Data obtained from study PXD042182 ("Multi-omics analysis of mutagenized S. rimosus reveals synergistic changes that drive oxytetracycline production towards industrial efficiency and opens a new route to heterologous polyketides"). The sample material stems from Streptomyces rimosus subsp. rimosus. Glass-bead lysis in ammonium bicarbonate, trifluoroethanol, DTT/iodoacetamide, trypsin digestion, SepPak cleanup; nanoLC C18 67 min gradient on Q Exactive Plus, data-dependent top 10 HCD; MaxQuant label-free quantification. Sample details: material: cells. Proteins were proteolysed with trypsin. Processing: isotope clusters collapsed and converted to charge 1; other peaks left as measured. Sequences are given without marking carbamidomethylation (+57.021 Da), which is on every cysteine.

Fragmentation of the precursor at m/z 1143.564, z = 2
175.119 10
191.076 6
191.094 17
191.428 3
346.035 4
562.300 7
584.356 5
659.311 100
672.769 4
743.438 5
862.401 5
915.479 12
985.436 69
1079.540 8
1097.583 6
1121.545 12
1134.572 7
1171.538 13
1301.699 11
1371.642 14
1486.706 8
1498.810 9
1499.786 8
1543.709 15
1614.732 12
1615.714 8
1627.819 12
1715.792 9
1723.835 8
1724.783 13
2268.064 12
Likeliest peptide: KLSELTAGN(deam)TVSVPNDPSNEGR (good)
Modifications: deamidation on N9; Elemental formula: C94H156N28O38; Intensity explained: 68%; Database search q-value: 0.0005; Protein match: Lipoprotein (SRIMR7_33985, A0ABY3ZBL7); Position in protein: 134-155; Taxon: Streptomyces rimosus; Observed mass: 2285.113 Da; Residues whose order the peaks leave open: K1-L5, G8-N9, T10-V11, S12-V13, P14-D16, P17-G21
Fragment matches: 175.119 = y1; 659.311 = y6; 743.438 = b7; 915.479 = b9; 985.436 = y9; 1097.583 = b11-18; 1134.572 = p-18^2; 1171.538 = y11; 1301.699 = b13; 1371.642 = y13; 1543.709 = y15; 1614.732 = y16; 1627.819 = b16; 1715.792 = y17